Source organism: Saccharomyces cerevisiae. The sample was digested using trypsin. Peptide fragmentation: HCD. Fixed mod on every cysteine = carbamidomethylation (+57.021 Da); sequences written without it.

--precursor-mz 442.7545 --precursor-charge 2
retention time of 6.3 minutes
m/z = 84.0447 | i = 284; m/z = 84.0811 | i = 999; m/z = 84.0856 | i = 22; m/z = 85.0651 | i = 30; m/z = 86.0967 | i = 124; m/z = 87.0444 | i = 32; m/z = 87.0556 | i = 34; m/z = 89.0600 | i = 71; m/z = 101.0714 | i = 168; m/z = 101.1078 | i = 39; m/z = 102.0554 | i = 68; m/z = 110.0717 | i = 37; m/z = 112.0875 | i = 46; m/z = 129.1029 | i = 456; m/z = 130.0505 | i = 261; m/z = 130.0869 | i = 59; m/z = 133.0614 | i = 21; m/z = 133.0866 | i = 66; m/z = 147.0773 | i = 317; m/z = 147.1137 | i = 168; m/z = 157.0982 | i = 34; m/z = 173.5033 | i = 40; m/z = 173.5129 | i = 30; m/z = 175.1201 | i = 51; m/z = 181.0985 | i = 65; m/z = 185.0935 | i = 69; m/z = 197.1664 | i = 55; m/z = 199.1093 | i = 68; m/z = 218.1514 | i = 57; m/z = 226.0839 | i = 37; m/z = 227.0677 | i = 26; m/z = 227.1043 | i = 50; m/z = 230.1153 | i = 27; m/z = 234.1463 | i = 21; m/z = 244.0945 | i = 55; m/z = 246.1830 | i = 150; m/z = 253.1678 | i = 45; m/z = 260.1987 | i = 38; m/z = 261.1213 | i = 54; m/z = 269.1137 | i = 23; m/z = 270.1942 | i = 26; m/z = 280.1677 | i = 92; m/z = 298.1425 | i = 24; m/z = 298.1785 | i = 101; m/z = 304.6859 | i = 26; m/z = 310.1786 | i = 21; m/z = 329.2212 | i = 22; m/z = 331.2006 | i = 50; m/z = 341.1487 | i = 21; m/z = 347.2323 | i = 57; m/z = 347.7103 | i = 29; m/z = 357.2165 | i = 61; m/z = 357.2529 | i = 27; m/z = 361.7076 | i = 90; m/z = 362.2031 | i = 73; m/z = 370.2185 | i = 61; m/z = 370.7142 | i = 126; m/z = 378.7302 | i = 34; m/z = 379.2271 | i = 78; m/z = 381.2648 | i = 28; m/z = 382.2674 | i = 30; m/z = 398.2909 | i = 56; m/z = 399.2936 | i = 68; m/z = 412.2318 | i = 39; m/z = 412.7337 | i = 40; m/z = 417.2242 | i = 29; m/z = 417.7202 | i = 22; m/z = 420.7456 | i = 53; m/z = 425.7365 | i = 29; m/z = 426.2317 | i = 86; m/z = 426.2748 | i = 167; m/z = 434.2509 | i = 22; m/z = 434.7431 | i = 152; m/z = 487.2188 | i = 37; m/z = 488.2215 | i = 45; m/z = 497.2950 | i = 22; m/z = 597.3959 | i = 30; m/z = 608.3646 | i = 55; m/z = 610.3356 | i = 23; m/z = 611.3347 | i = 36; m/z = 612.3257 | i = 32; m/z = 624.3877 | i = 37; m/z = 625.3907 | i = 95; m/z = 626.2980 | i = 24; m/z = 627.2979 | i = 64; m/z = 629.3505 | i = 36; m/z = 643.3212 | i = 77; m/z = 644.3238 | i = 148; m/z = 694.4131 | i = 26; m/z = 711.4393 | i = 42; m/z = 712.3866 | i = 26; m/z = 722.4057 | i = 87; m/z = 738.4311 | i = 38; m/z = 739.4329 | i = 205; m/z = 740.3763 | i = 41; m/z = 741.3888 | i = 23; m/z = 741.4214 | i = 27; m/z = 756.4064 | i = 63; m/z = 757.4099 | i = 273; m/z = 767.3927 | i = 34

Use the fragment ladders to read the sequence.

Precursor m/z 442.7545, charge 2+, neutral mass 883.494 Da.

Here is the y series, read from the C-terminus and starting from water plus a proton (19.018):
y1 147.0773: +128.0595 = Q
y2 261.1213: +114.0440 = N
y4 487.2188: +226.0975 = a gap (could be E + P, in either order)
y5 643.3212: +156.1024 = R
y6 756.4064: +113.0852 = L/I
Subtract the last y ion from the whole peptide (MH+): 128.10 = K

From the N-terminus, the b series, with one proton (1.007) as its origin:
b? 398.2909: +397.2836 = unidentified residues
b? 624.3877: +226.0968 = a gap (could be E + P, in either order)
b? 738.4311: +114.0434 = N
Mass difference, last b ion to MH+ minus H2O: 128.06 = Q

Sequence with mass gaps: KLR[226.0968]NQ. I and L are not distinguished.

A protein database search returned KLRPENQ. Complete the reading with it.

226.0968 = PE (calculated 226.095)
Total: 883.488 Da calculated, 883.494 Da from the precursor.

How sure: confident
Fragment assignments:
84.0811	imm K-17
147.0773	y(1)
84.0447	imm E-18
130.0505	y(1)-17
101.0714	imm Q
86.0967	imm L/I
643.3212	y(5)
102.0554	imm E
756.4064	y(6)
398.2909	b(3)
244.0945	y(2)-17
261.1213	y(2)
112.0875	imm R-17
101.1078	a(1)
738.4311	b(6)
624.3877	b(5)
487.2188	y(4)
87.0556	imm N
381.2648	b(3)-17
626.2980	y(5)-17